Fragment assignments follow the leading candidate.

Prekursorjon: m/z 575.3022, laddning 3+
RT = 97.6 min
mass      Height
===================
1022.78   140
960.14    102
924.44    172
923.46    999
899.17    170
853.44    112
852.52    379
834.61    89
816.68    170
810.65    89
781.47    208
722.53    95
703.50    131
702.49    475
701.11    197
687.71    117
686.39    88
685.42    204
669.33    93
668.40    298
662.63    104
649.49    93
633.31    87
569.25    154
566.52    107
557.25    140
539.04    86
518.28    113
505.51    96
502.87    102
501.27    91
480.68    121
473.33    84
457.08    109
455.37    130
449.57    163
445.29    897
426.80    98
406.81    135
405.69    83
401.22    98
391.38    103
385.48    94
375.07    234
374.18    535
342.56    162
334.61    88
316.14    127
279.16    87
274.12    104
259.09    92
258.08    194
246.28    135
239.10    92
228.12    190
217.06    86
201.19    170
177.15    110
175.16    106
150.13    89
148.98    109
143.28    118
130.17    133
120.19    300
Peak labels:
y_1+ +R 175.16
y_2+ +A 246.28
y_4+ +GA 374.18
y_5+ +A 445.29
y_7+ +QE 702.49
y_8++ +V 401.22
b_5+ 569.25
b_6+ +V 668.40
b_7+ +L 781.47
b_7++ 391.38
b_8+ +A 852.52
b_8++ 426.80
b_9+ +A 923.46
b_10+ +V 1022.78
y_7-NH3+ 685.42
b_6+ 13C 669.33
y_7-NH3+ 13C 686.39
y_7+ 13C 703.50
b_8+ 13C 853.44
b_9+ 13C 924.44
Top hit: [+43.0058]-SMLGHVLAAVQEAGAAR - 0.75 / other - 0.25

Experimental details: Origin (species): Methylorubrum extorquens PA1. Recorded for this sample: strain: PA1; material: bacterial cells. Proteolysis: trypsin. How were the spectra acquired? On Orbitrap Fusion, using HCD. The fragment scans are low resolution (about ±0.5 m/z).